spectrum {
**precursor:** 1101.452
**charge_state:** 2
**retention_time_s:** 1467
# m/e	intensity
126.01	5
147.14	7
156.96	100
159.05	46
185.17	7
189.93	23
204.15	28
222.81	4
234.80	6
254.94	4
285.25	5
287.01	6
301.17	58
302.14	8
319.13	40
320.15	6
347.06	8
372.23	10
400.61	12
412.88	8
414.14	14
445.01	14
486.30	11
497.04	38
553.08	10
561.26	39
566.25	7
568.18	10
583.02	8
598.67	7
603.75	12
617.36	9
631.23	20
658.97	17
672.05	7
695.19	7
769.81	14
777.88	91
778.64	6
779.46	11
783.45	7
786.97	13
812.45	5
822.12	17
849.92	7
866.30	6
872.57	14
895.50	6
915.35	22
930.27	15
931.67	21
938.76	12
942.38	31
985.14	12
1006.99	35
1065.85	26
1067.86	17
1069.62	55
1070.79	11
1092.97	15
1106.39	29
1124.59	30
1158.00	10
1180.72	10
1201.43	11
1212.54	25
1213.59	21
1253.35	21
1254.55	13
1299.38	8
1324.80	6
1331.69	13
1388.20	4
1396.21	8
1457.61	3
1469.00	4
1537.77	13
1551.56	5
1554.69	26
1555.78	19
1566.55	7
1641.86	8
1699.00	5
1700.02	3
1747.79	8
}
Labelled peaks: 147.14 -> y1 +K, 204.15 -> y2 +G, 301.17 -> y3 +P, 1212.54 -> y12, 1457.61 -> y15 +GTS, 1554.69 -> y16 +P, 777.88 -> y16++, 1641.86 -> y17 +S, 849.92 -> y18++ +G, 942.38 -> y20++ +AN, 1006.99 -> y21++ +E, 189.93 -> b1 +[Acetyl]-M[Oxidation], 319.13 -> b2 +E, 561.26 -> b5 +ANG, 866.30 -> y8-NH3, 812.45 -> y17-H2O++, 372.23 -> b3-H2O, 486.30 -> b4-H2O, 631.23 -> b6-NH3, 1213.59 -> y12 13C, 1555.78 -> y16 13C
Best match: [Acetyl]-M[Oxidation]EANGSPGTSGSANDSQHDPGK
Confidence: firm, 99%
Formula: C85H132N28O39S; Theoretical neutral mass: 2200.8927 Da; Intensity explained: 37%; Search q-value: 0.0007; Order taken from the database: A3-N4, G8-S10, G11-D19

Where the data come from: Source species: Mus musculus. Sample details: strain: Swiss; material: brain synaptic membrane fraction; time: postnatal day 15. Proteolysis was carried out with trypsin. The mass spectrometer used was Orbitrap Fusion, with HCD as the fragmentation method. Low-resolution MS/MS; allow 0.5 m/z on fragment masses.